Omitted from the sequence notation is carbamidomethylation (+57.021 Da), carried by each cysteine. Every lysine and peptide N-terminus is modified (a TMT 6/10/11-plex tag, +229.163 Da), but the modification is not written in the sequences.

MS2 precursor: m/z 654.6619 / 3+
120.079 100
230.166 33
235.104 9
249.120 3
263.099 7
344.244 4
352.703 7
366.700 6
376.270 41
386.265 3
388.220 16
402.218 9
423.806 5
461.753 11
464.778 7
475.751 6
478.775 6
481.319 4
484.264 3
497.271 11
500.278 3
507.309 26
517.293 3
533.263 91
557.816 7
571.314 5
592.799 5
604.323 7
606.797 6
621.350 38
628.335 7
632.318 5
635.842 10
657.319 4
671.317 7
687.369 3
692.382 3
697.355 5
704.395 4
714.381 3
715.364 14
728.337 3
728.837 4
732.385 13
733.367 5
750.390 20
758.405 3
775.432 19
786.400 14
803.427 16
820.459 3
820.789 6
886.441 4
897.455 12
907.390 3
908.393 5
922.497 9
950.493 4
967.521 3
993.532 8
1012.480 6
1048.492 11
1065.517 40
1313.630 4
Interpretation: RMAGSAFDFENMK
Chance of being right: 99%
Alternatives: none
Mods: only the fixed ones; Formula: C80[13C]8H138N20[15N]2O24S2; Share of listed intensity explained: 78%; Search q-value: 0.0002; Protein match: Rab GDP dissociation inhibitor alpha (Gdi1, P50396); Protein's organism: Mus musculus
Ions assigned: 376.270: y1; 507.309: y2; 621.350: y3; 750.390: y4; 897.455: y5; 1012.480: y6; 386.265: b1; 366.700: b5++; 803.427: b6; 402.218: b6++; 950.493: b7; 475.751: b7++; 1065.517: b8; 533.263: b8++; 606.797: b9++; 671.317: b10++; 728.337: b11++; 604.323: y3-NH3; 732.385: y4-H2O; 733.367: y4-NH3; 500.278: b2-NH3; 571.314: b3-NH3; 628.335: b4-NH3; 714.381: b5-H2O; 715.364: b5-NH3; 786.400: b6-NH3; 1048.492: b8-NH3; 775.432: a6; 922.497: a7; 235.104: FD-CO internal; 263.099: FD internal; 120.079: F immonium; 230.166: whole tag; 728.837: b11++ iso1

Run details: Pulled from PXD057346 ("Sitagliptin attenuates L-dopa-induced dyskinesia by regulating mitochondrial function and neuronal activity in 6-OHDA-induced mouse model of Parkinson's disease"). In terms of species, the sample is from Mus musculus. Conditions of this sample: run type: fraction series; material: striatum; mixed conditions: vehicle + L-dopa and sitagliptin + L-dopa; fraction: fraction 09. The proteins underwent trypsin digestion. The fragmentation method was HCD, and the measurements were made on Orbitrap Exploris 240.